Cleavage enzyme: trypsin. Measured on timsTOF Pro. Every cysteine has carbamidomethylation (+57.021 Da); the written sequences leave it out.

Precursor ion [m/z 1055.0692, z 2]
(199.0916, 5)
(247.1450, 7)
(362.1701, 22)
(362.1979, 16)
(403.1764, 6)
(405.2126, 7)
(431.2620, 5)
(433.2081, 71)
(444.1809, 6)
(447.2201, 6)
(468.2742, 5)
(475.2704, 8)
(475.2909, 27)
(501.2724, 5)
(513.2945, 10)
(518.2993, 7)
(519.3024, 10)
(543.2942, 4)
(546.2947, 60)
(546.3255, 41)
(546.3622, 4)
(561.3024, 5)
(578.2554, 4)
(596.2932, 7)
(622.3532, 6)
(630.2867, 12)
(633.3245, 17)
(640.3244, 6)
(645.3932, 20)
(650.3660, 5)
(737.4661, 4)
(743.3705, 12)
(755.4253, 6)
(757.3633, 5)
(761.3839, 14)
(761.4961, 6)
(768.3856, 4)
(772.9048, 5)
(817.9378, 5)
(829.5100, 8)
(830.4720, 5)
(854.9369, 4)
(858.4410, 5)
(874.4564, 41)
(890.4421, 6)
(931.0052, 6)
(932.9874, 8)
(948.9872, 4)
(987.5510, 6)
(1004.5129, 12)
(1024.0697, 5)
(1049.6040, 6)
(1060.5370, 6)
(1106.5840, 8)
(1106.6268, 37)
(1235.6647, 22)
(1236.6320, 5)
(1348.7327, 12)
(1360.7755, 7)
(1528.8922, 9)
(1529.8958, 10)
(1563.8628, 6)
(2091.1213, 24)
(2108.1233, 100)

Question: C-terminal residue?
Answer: Lysine, written K.

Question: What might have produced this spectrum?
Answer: FVDAISQIEGGYALVAITNK (high, 99%)

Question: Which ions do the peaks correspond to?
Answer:
247.1450 → b2
362.1701 → b3
362.1979 → y3
405.2126 → a4
433.2081 → b4
475.2909 → y4
518.2993 → a5
546.2947 → b5
546.3255 → y5
633.3245 → b6
645.3932 → y6
743.3705 → b7-H2O
761.3839 → b7
829.5100 → y8
874.4564 → b8
1049.6040 → y10
1060.5370 → b10
1106.6268 → y11
1235.6647 → y12
1348.7327 → y13
1563.8628 → y15

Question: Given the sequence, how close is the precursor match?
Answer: Taking 1055.0650 as the calculated m/z, the error equals +4.0 ppm.

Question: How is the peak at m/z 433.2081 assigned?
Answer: m/z 433.2081 is b4: the first 4 residues (FVDA), charge 1+.

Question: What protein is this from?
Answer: Amidophosphoribosyltransferase (purF, A0A0H3C8U0), residues 174 to 193.

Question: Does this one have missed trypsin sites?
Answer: No, none.